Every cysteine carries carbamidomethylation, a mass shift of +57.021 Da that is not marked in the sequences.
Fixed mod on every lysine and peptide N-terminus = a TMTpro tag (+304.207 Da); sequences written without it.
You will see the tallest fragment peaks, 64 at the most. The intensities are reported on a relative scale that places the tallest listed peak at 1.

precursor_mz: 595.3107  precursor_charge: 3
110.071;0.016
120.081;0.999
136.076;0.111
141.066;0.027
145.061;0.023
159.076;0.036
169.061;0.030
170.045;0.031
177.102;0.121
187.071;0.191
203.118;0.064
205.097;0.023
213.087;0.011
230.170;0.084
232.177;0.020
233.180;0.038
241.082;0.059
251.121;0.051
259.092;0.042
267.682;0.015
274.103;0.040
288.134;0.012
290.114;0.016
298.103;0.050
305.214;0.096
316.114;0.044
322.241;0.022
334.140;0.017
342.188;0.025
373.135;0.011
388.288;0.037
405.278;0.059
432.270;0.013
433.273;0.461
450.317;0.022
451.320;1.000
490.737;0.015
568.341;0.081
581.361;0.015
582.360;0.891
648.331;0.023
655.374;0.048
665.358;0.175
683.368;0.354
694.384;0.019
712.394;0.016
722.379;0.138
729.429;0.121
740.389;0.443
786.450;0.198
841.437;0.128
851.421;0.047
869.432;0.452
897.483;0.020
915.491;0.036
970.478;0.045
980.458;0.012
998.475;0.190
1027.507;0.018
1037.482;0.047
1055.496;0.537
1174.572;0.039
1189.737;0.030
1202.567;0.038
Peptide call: QYSGEEGFMK
ID confidence: 0.99
Mods: only the fixed ones | Calculated mass: 1782.9108 Da | Precursor mass error: -0.3 ppm | Bond coverage: 8 of 9 | From protein: Unconventional myosin-Va (Myo5a, Q9QYF3) | Location: 1543-1552 | Taxon: Rattus norvegicus | Order not shown by the fragments: Y2-S3
Labelled peaks: 120.08 -> F immonium, 136.08 -> Y immonium, 145.06 -> internal-SG, 159.08 -> internal-GE-CO, 169.06 -> internal-GE-H2O, 177.10 -> internal-GF-CO, 187.07 -> internal-GE, 205.10 -> internal-GF, 241.08 -> internal-EE-H2O, 259.09 -> internal-EE, 274.10 -> internal-SGE, 298.10 -> internal-GEE-H2O, 305.21 -> tag ion, 316.11 -> internal-GEE, 334.14 -> internal-EGF, 373.14 -> internal-GEEG, 405.28 -> a1+, 433.27 -> b1+, 451.32 -> y1+, 568.34 -> a2+, 582.36 -> y2+, 655.37 -> a3+, 665.36 -> b3-H2O+, 683.37 -> b3+, 712.39 -> a4+, 722.38 -> b4-H2O+, 729.43 -> y3+, 740.39 -> b4+, 786.45 -> y4+, 841.44 -> a5+, 851.42 -> b5-H2O+, 869.43 -> b5+, 897.48 -> y5-H2O+, 915.49 -> y5+, 970.48 -> a6+, 980.46 -> b6-H2O+, 998.48 -> b6+, 1027.51 -> y6-NH3+, 1037.48 -> b7-H2O+, 1055.50 -> b7+, 1174.57 -> a8+, 1202.57 -> b8+

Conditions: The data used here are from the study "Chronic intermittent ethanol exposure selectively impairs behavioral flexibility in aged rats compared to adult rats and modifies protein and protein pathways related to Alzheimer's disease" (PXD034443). organism=Rattus norvegicus. The sample: material: hippocampus; time: young adult (8 weeks old at start); tmt mix: ethanol gavage and water gavage rats; fraction: 23. Digestion protease: trypsin. Instrument | Q Exactive HF.